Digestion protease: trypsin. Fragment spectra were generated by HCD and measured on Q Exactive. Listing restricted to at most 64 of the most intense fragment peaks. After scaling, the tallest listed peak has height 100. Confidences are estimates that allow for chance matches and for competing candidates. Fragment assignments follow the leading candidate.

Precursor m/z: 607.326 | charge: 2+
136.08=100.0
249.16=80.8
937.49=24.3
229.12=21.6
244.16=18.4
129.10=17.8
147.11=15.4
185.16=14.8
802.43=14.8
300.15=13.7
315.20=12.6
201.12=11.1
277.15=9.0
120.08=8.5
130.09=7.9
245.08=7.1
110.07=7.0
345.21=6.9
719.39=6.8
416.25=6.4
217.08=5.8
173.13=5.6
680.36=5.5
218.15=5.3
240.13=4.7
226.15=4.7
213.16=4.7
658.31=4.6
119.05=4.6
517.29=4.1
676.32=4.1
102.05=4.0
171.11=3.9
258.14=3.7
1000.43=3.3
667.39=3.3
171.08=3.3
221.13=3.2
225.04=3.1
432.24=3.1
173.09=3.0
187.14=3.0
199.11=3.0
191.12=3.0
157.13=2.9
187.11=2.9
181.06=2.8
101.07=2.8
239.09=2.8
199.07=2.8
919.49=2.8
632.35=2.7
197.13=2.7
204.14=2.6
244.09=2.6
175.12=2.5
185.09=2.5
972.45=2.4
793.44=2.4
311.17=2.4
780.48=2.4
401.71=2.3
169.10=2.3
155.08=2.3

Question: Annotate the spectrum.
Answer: y(1)-18 at 129.10; y(1)-17 at 130.09; imm. Y at 136.08; y(1) at 147.11; int. TA-18 at 155.08; int. AP at 169.10; int. IG at 171.11; int. TA at 173.09; int. SL-28 at 173.13; int. SL at 201.12; y(2)-18 at 226.15; int. IGS-18 at 240.13; y(2) at 244.16; a(2) at 249.16; int. IGS at 258.14; b(2) at 277.15; y(3) at 315.20; y(4) at 416.25; y(5) at 517.29; y(6) at 680.36; y(7) at 793.44; y(9)-18 at 919.49; y(9) at 937.49

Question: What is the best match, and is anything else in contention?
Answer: YIGSLYTTAPK
Probability: 0.99
Next best: -

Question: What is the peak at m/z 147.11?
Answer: The ion at m/z 147.11 is y(1), corresponding to the last residue (K), charge 1+.

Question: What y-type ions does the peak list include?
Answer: y1, y2, y3, y4, y5, y6, y7 and y9.

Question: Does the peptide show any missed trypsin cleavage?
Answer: The peptide contains none.

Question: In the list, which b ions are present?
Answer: b2.